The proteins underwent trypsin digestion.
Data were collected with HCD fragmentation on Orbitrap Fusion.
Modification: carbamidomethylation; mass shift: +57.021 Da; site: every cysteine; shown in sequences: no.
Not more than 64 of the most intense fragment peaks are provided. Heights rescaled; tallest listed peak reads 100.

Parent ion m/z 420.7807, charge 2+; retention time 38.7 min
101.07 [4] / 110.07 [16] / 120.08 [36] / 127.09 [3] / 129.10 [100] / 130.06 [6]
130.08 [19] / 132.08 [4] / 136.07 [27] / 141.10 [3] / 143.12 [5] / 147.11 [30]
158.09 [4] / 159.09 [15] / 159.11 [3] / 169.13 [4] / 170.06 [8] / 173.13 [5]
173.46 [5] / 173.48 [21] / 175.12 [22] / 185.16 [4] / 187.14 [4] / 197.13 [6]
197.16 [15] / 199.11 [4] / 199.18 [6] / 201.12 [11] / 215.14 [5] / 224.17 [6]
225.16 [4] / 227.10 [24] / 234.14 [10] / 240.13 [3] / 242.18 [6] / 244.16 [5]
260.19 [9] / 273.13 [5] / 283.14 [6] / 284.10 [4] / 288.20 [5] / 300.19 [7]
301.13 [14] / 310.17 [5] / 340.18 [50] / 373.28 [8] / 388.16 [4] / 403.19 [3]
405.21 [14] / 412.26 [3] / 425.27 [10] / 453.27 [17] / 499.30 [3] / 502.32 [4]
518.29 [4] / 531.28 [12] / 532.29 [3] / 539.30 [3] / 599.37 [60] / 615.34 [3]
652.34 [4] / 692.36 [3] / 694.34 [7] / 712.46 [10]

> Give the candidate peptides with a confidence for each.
{"KLPELIK": "90%", "KLPELLK": "5%"}
These differ only by I and L, which have the same mass.

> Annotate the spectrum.
y(1)-18 129.10 | y(1)-17 130.08 | y(1) 147.11 | b(2)-18 224.17 | b(2)-17 225.16 | b(2) 242.18 | y(2) 260.19 | y(5)^2 300.19 | int LPE 340.18 | y(3) 373.28 | precursor-17^2 412.26 | int LPEL 453.27 | y(4) 502.32 | y(5) 599.37 | y(6) 712.46